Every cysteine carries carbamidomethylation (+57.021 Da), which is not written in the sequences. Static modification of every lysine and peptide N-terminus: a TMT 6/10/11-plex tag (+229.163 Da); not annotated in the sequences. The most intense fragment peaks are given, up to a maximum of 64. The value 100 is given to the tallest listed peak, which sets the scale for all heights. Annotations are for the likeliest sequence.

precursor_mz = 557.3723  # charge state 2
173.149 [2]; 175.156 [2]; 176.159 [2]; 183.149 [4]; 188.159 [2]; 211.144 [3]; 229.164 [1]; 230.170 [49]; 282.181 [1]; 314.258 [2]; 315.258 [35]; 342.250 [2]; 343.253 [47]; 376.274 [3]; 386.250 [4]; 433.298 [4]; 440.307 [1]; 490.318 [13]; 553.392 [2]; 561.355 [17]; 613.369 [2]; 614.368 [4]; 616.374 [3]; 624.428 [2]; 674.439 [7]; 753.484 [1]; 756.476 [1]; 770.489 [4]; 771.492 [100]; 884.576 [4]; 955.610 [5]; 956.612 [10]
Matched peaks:
internal PL-CO 183.149
internal PL 211.144
cleaved tag 230.170
internal PLA 282.181
a1 315.258
b1 343.253
y1 376.274
y6++ 386.250
y2 433.298
b2 440.307
y3 490.318
b3 553.392
y4 561.355
b4 624.428
y5 674.439
y6 771.492
First choice: IPLAGGK
ID confidence: 0.99
Competing matches: -
Mods: only the fixed ones; Calculated mass: 1112.7323 Da; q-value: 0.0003; Precursor neutral mass: 1112.730 Da; Residues the ladder does not order: none

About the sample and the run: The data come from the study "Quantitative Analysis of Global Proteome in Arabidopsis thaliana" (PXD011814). Sample organism: Arabidopsis thaliana. Conditions of this sample: material: seedling. For digestion, trypsin was used. Instrument: Q Exactive, HCD.